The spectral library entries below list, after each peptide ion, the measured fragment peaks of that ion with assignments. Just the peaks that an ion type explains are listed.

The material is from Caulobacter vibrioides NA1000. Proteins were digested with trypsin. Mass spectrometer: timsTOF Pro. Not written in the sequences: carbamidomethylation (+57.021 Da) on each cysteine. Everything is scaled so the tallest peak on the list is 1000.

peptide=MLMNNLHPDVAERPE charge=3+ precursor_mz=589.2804
'217.134' '101' <a2>; '245.132' '72' <b2>; '456.723' '163' <y8++>;
'479.238' '113' <internal NNLH>; '516.747' '71' <y9-NH3++>; '583.288' '62' <b10++>;
'584.275' '98' <y5-NH3>; '601.288' '86' <y5>; '610.277' '344' <b11-NH3++>;
'700.363' '50' <y6>; '717.330' '116' <b6>; '752.839' '77' <y13-NH3++>;
'815.396' '53' <y7>; '912.437' '329' <y8>; '1049.519' '62' <y9>;
'1390.666' '352' <y12>; '1521.707' '1000' <b13>; '1634.789' '671' <y14>
How sure: 99%

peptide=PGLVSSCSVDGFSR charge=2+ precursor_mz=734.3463
'268.167' '30' <b3>; '339.235' '10' <a4>; '367.234' '20' <b4>;
'466.238' '24' <y4>; '523.287' '10' <b6-H2O>; '581.269' '19' <y5>;
'680.334' '16' <y6>; '767.367' '25' <y7>; '1002.442' '24' <b10>;
'1014.426' '27' <y9>; '1101.463' '93' <y10>; '1200.525' '27' <y11>;
'1467.685' '1000' <parent>
How sure: 99%